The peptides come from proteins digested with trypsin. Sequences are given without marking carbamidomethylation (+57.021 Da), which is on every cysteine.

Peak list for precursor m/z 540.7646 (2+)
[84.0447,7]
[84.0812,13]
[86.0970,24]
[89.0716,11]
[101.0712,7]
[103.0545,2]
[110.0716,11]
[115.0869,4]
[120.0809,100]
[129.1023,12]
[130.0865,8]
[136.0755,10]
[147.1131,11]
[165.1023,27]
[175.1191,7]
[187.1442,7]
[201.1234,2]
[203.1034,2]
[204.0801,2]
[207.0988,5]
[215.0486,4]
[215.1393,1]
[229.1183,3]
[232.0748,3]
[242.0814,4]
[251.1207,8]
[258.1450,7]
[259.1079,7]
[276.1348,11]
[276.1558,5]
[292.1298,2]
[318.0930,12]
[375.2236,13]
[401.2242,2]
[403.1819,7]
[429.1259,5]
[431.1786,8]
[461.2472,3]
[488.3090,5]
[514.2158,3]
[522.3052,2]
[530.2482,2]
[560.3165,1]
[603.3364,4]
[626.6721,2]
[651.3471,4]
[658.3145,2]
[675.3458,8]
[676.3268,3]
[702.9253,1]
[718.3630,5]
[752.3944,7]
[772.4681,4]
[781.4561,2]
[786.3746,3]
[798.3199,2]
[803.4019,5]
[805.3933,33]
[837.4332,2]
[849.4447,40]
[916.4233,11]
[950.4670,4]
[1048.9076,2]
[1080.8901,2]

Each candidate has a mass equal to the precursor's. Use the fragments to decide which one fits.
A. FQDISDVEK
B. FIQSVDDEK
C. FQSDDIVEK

Final answer: C, FQSDDIVEK.

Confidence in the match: confident
Fragment assignments: 147.11 -> y1+, 276.16 -> y2+, 375.22 -> y3+, 488.31 -> y4+, 603.34 -> y5+, 718.36 -> y6+, 805.39 -> y7+, 276.13 -> b2+, 129.10 -> y1-H2O+, 130.09 -> y1-NH3+, 258.15 -> y2-H2O+, 916.42 -> y8-NH3+, 259.11 -> b2-NH3+, 201.12 -> internal DI-CO, 229.12 -> internal DI, 318.09 -> internal SDD, 431.18 -> internal SDDI, 84.04 -> E-H2O immonium, 84.08 -> K-NH3 immonium, 86.10 -> L/I immonium, 101.07 -> Q immonium, 120.08 -> F immonium